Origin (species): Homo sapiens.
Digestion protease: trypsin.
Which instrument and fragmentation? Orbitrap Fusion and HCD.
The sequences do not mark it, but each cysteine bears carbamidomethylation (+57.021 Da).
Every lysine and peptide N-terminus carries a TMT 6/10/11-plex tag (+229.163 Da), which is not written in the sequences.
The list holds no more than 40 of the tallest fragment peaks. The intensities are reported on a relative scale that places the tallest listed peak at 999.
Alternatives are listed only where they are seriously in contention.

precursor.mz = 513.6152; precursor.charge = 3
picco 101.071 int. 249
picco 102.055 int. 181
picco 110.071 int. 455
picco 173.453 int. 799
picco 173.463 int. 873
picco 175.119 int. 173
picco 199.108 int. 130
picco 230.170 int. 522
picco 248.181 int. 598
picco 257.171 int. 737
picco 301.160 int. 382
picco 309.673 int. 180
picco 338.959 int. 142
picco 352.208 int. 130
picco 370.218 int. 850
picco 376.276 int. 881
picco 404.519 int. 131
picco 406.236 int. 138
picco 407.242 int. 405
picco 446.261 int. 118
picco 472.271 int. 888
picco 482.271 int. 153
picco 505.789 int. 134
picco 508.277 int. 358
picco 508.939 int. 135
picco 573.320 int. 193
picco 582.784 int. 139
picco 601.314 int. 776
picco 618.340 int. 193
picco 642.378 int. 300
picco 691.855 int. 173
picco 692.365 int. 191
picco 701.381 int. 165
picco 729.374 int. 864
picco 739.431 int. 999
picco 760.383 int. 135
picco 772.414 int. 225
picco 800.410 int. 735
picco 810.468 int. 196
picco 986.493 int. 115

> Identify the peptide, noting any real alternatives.
GGQEQAPEHK
Estimated confidence: very high

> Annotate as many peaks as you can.
imm. Q 101.07; imm. E 102.06; imm. H 110.07; intact tag 230.17; y2(2+) 257.17; y4(2+) 370.22; y1 376.28; b3 472.27; a4 573.32; b4 601.31; y3 642.38; a5 701.38; b5 729.37; y4 739.43; a6 772.41; b6 800.41; y5 810.47